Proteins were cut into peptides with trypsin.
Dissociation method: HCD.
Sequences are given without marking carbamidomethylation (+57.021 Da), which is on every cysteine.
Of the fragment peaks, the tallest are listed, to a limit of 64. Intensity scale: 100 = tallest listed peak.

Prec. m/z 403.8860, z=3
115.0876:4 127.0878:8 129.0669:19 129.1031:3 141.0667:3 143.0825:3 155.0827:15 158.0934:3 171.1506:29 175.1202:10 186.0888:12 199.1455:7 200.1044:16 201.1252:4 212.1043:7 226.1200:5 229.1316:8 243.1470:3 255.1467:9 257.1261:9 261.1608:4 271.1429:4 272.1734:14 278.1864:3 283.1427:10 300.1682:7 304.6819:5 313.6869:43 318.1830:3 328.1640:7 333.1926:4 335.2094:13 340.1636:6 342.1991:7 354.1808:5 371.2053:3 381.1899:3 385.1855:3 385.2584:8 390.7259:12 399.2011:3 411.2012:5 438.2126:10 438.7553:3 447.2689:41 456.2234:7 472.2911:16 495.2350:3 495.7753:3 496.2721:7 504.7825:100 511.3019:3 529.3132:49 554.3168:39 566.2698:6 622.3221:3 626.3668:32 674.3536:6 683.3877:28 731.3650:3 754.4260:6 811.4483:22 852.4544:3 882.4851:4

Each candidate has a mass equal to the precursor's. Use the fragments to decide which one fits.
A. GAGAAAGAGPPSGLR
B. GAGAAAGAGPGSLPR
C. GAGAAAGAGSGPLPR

B, i.e. GAGAAAGAGPGSLPR. Counting the matched b and y ions gives 15 for A, 18 for B and 16 for C.

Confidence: 0.99
Assignments:
529.3132 → y5
313.6869 → y6++
626.3668 → y6
683.3877 → y7
811.4483 → y9
129.0669 → b2
200.1044 → int(AGA)
472.2911 → y4
155.0827 → int(GP)
272.1734 → y2
186.0888 → b3
283.1427 → int(GAGP)
438.2126 → b7-H2O
175.1202 → y1
255.1467 → y2-NH3
257.1261 → b4
229.1316 → a4
127.0878 → int(GP-CO)
385.2584 → y3
328.1640 → b5
456.2234 → b7
212.1043 → int(GPG)
300.1682 → a5
342.1991 → y7++
754.4260 → y8
566.2698 → b9-H2O
226.1200 → int(AGP)
304.6819 → y6-H2O++
271.1429 → int(AGAA)
882.4851 → y10
333.1926 → y7-H2O++
115.0876 → int(AA-CO)
201.1252 → int(SL)
381.1899 → b6-H2O
143.0825 → int(AA)
399.2011 → b6
511.3019 → y5-H2O
158.0934 → a3
371.2053 → a6